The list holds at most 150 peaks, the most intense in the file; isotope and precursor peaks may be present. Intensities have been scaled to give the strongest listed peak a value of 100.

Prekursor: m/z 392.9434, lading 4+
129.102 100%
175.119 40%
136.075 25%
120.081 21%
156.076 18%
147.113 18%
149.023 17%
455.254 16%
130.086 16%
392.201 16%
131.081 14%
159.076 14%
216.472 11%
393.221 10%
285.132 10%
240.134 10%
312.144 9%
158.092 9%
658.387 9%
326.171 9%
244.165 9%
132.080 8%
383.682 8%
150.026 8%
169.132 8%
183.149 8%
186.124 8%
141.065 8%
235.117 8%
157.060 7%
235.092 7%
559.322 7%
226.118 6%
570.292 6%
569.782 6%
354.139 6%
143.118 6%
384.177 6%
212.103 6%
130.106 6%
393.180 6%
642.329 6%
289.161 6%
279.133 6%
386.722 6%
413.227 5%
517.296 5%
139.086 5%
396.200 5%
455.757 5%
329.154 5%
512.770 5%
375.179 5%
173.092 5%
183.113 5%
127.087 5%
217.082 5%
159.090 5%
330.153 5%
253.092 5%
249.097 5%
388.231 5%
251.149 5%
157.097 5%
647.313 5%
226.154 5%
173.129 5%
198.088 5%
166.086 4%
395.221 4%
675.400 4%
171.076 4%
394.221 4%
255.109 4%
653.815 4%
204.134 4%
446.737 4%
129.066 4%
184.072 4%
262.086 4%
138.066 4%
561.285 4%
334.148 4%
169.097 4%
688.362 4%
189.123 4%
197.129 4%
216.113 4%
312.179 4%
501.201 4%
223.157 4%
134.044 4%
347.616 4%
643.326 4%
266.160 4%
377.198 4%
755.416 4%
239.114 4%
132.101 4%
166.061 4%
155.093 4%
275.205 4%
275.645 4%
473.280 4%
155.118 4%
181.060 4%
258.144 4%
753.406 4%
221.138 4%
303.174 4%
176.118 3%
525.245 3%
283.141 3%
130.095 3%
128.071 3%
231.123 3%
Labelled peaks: 131.081 -> a2; 141.065 -> b2-H2O; 158.092 -> y1-NH3; 159.076 -> b2; 175.119 -> y1; 255.109 -> b3-H2O; 289.161 -> y2; 386.722 -> y6^2; 388.231 -> y3; 446.737 -> y7-NH3^2; 455.254 -> y7^2; 455.757 -> y7^2 iso1; 512.770 -> y8^2; 561.285 -> y9-NH3^2; 569.782 -> y9^2; 642.329 -> y5-NH3; 755.416 -> y6-NH3
Best hit: GTNSANDHLDRVNR
Reliability: 99%
Modified residues: none; Monoisotopic mass: 1567.7451 Da; Precursor mass error: -0.4 ppm; Cleavages seen: 8 of 13; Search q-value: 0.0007; Cleavage: one end was not made by the enzyme; Residues the ladder does not order: G1-T2, N3-A5, L9-R11

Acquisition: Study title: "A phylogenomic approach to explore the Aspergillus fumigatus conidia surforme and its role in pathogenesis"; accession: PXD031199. Sample details: material: conidial surface peptides (trypsin shaving); medium: potato dextrose agar. Digestion was done with trypsin. Mass spectrometer: Q Exactive HF.